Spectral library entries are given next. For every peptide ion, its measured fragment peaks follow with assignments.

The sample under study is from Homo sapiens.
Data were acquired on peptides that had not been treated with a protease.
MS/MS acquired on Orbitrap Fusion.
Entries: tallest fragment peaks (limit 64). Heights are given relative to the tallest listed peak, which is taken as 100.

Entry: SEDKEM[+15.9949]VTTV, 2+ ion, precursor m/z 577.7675
<pre>
118.086 (26.4) y1;
126.055 (8.2);
129.102 (20.6);
154.050 (14.5);
167.055 (9.3);
171.077 (15.0);
173.129 (17.0);
173.443 (16.3);
175.108 (18.9) internal TT-CO;
185.092 (36.8) internal TT-H2O;
189.087 (60.9) a2;
201.124 (21.3) y2-H2O;
203.103 (26.8) internal TT;
217.082 (50.5) b2;
219.134 (80.7) y2;
226.119 (9.6);
239.095 (30.0);
244.129 (14.2) internal DK;
258.145 (9.9) internal KE;
284.161 (31.2);
285.010 (34.1);
299.062 (31.8);
332.109 (9.8) b3;
344.976 (7.6);
355.070 (89.2);
355.162 (9.6);
368.645 (14.3) b6^2+;
372.183 (8.8);
373.081 (7.4);
404.182 (18.8);
418.996 (12.3);
456.211 (12.6);
460.206 (8.8) b4;
520.209 (14.6) internal DKEM[+15.9949];
527.757 (9.9);
545.823 (7.3);
555.278 (12.3);
559.756 (12.4);
571.237 (28.7) b5-H2O;
589.248 (37.7) b5;
591.282 (14.8);
619.276 (21.9);
656.327 (9.7);
672.284 (28.3) b6-CH4SO;
702.312 (22.7);
720.326 (15.6);
736.283 (100.0) b6;
743.359 (12.4);
771.352 (30.2) b7-CH4SO;
807.352 (30.7) a7;
817.344 (9.2) b7-H2O;
819.321 (12.9);
835.350 (66.7) b7;
837.333 (5.6);
854.394 (15.8);
872.397 (12.6) b8-CH4SO;
912.482 (8.7);
918.388 (23.4) b8-H2O;
936.399 (43.2) b8;
938.451 (12.0) y8;
955.437 (18.4);
1019.436 (41.5) b9-H2O;
1040.541 (36.5);
1153.623 (82.7)
</pre>
Posterior probability: 99%

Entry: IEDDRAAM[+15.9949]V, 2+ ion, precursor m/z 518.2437
<pre>
102.054 (2.5) Imm-E;
129.102 (13.6);
157.133 (3.1);
159.092 (17.1);
159.113 (4.4);
167.055 (2.4);
173.128 (3.8);
201.124 (6.2) y2-CH4SO;
215.139 (36.4) a2;
243.135 (13.3) b2;
263.195 (3.1);
265.122 (4.2) y2;
299.062 (12.9);
327.146 (3.4);
372.189 (4.1);
387.162 (3.8) internal DDR;
463.240 (2.3);
486.244 (5.3) p-CH4SO^2+;
491.247 (3.9);
499.300 (7.0) y5-CH4SO;
529.237 (6.9);
563.297 (6.3) y5;
612.274 (7.1);
614.327 (29.8) y6-CH4SO;
618.341 (12.5);
619.340 (27.2);
629.282 (13.5);
640.272 (6.3);
657.334 (3.1);
658.280 (8.4);
672.336 (4.4) a6;
676.272 (20.1);
678.324 (20.4) y6;
687.417 (3.9);
689.376 (3.3);
690.382 (15.2);
694.283 (3.9);
700.329 (6.4) b6;
713.323 (5.6);
721.279 (2.7);
729.353 (99.5) y7-CH4SO;
732.368 (2.3);
736.412 (4.9);
741.316 (8.4);
743.369 (18.4) a7;
759.328 (8.5);
771.363 (30.6) b7;
786.370 (4.8);
787.303 (3.3);
793.351 (71.7) y7;
805.316 (27.6);
823.323 (7.1);
826.407 (8.2);
840.384 (14.1);
848.481 (4.3);
851.438 (6.6);
854.401 (3.9) b8-CH4SO;
858.396 (100.0) y8-CH4SO;
872.411 (9.2);
877.462 (2.8);
904.387 (9.6) y8-H2O;
907.371 (2.4);
918.397 (10.6) b8;
922.395 (67.9) y8
</pre>
Posterior probability: 99%

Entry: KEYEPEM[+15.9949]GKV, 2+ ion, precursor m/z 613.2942
<pre>
101.106 (2.8) a1;
129.102 (100.0);
173.438 (4.2);
173.447 (4.8);
186.124 (22.1);
195.113 (3.1);
213.124 (7.6);
221.093 (3.5);
222.125 (3.6);
227.104 (10.7);
240.135 (27.0) b2-H2O;
241.119 (4.2) b2-NH3;
246.182 (5.0) y2;
258.146 (11.1) b2;
269.162 (4.5);
293.114 (4.9);
303.204 (3.9) y3;
310.140 (4.4);
313.394 (4.0);
313.422 (5.4);
313.446 (4.1);
313.466 (3.1);
313.483 (2.9);
333.160 (10.7) internal M[+15.9949]GK;
374.138 (17.3) internal PEM[+15.9949];
386.242 (10.3) y4-CH4SO;
403.201 (2.9) b3-H2O;
417.300 (3.1);
421.211 (3.0) b3;
422.157 (4.7) internal EYE;
431.160 (3.2) internal PEM[+15.9949]G;
450.241 (15.1) y4;
495.257 (22.5);
514.234 (3.1);
515.205 (3.2);
522.251 (4.5);
531.759 (3.8);
532.245 (4.9) b4-H2O;
550.252 (26.2) b4;
555.241 (3.4);
558.724 (12.7);
559.216 (4.4);
559.260 (25.0) internal PEM[+15.9949]GK;
567.274 (3.2);
572.784 (3.4);
580.732 (3.8);
581.236 (5.9);
676.334 (86.5) y6;
723.373 (6.2);
776.350 (15.8) b6;
787.365 (15.0) y7-H2O;
805.380 (6.3) y7;
859.384 (4.1) b7-CH4SO;
870.378 (5.1);
870.660 (3.9);
904.439 (28.9) y8-CH4SO;
916.409 (16.9) b8-CH4SO;
923.384 (12.4) b7;
968.437 (33.5) y8;
980.416 (4.9) b8;
1033.485 (31.1) y9-CH4SO;
1097.490 (15.8) y9;
1161.583 (38.1);
1225.574 (43.9)
</pre>
Posterior probability: 99%

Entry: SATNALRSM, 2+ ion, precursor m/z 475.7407
<pre>
112.087 (2.6) Imm-R-NH3;
129.066 (4.0);
129.102 (5.1);
131.082 (56.9) a2;
150.058 (5.1) y1;
158.093 (2.4) internal NA-CO;
159.077 (28.9) b2;
173.092 (4.6) internal AT;
181.061 (2.6);
185.129 (2.5) internal AL;
186.088 (4.9) internal NA;
198.088 (5.2) internal TN-H2O;
199.072 (2.9);
214.119 (4.1);
215.103 (2.4);
216.098 (13.3) internal TN;
226.082 (3.0);
237.091 (7.2) y2;
242.114 (7.6) b3-H2O;
252.098 (2.9);
253.166 (8.7);
260.124 (5.8) b3;
262.151 (3.4);
269.125 (3.3) internal ATN-H2O;
276.171 (2.4);
287.135 (11.4) internal ATN;
299.172 (2.4) internal NAL;
311.135 (4.4);
324.203 (3.8);
339.130 (3.1);
341.145 (3.7);
341.230 (4.4) internal ALR;
355.198 (5.8);
356.157 (2.4) b4-H2O;
375.182 (2.7) y3-H2O;
375.235 (5.2);
376.166 (11.6) y3-NH3;
393.192 (38.8) y3;
410.168 (2.9);
445.206 (3.0) b5;
446.273 (7.1);
455.273 (4.3) internal NALR;
506.276 (69.4) y4;
539.294 (3.7);
556.322 (6.5);
560.318 (7.3);
577.313 (100.0) y5;
587.299 (5.4);
657.304 (8.5);
661.364 (8.8);
673.347 (2.4) y6-H2O;
674.331 (28.8) y6-NH3;
691.357 (98.2) y6;
714.393 (2.8) b7;
748.378 (7.7);
757.368 (5.3);
774.393 (6.3) y7-H2O;
775.378 (12.9) y7-NH3;
785.364 (3.9);
792.404 (89.5) y7;
802.388 (7.5);
803.378 (5.0);
845.425 (7.8) y8-H2O;
863.442 (5.1) y8
</pre>
Posterior probability: 99%

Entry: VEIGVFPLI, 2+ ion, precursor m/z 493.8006
<pre>
102.054 (7.7) Imm-E;
120.081 (93.6) Imm-F;
129.102 (35.5);
132.102 (61.0) y1;
171.113 (10.6);
183.150 (100.0);
197.129 (9.4);
201.124 (63.0) a2;
204.134 (8.1);
211.144 (81.4);
215.140 (7.6);
217.133 (20.8);
219.150 (18.0);
225.124 (8.1);
225.160 (13.3);
229.118 (89.3) b2;
243.134 (9.7);
245.129 (29.9);
245.186 (32.6) y2;
247.144 (18.1);
270.181 (34.3) internal IGV;
282.145 (7.4) internal EIG-H2O;
283.165 (12.8);
286.140 (13.0);
297.181 (9.7);
300.156 (15.4) internal EIG;
304.166 (28.2) internal GVF;
313.188 (8.2);
326.171 (14.4);
331.165 (14.9);
342.205 (11.3) b3;
342.239 (65.3) y3;
353.219 (34.7);
354.202 (12.9);
358.212 (19.8) internal FPL;
371.229 (20.2) a4;
376.187 (18.5);
381.214 (34.4) b4-H2O;
385.209 (23.6);
389.255 (14.4);
399.224 (63.7) b4;
403.234 (14.0);
417.250 (11.9) internal IGVF;
433.210 (23.2);
439.257 (13.8);
453.272 (19.6);
467.287 (9.7);
470.298 (42.7) a5;
489.308 (27.7) y4;
498.293 (51.6) b5;
501.270 (23.1);
504.281 (14.7);
511.323 (13.9);
518.299 (16.3);
528.283 (21.2);
532.277 (44.6);
546.292 (37.7);
600.340 (25.1);
617.367 (35.4) a6;
627.352 (10.3) b6-H2O;
645.361 (47.2) b6;
680.418 (16.5);
742.414 (7.8) b7;
878.156 (7.7)
</pre>
Posterior probability: 90%
Competing matches: VVAEFVPLI, probability 10%